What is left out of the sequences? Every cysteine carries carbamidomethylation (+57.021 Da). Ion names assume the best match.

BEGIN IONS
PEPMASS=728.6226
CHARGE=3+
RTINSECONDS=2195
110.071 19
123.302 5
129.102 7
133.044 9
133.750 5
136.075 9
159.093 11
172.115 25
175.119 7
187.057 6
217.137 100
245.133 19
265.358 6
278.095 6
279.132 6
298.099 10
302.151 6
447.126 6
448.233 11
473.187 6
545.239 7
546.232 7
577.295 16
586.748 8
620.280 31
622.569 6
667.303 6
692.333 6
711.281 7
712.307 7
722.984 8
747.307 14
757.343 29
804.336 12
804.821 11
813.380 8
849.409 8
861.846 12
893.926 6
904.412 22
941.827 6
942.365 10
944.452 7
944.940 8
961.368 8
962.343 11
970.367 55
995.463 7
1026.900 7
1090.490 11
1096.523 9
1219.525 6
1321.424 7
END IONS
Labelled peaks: 110.07 = imm H, 133.04 = imm C(cam), 159.09 = imm W, 175.12 = y1, 217.14 = a2, 245.13 = b2, 302.15 = b3, 448.23 = y3, 546.23 = y4-NH3, 620.28 = y5, 667.30 = y10 2+, 747.31 = y11 2+, 757.34 = y6, 804.34 = y12 2+, 861.85 = y13 2+, 904.41 = y7, 961.37 = y15-H2O 2+, 970.37 = y15 2+, 1026.90 = y16 2+, 1090.49 = y8, 1219.53 = y9
Suggested sequence: MIGCDNCNEWFHGDCIR, 99%
Mods: only the fixed ones; Elemental formula: C89H130N28O29S4; Monoisotopic mass: 2182.8441 Da; Explained intensity: 61%; Bond coverage: 14 of 16; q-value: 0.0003; Peptide ends: one end was not made by the enzyme; Order taken from the database: G13-D14, C15-I16

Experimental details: Sampled organism(s): Homo sapiens. The study asks how the deubiquitinase JOSD2 promotes non-small cell lung cancer growth, and it identifies LKB1 as a substrate whose kinase activity JOSD2 suppresses. Conditions of this sample: material: cell lysate affinity pull-down. Digest: trypsin. Note that the data were acquired on Q Exactive Plus with HCD fragmentation.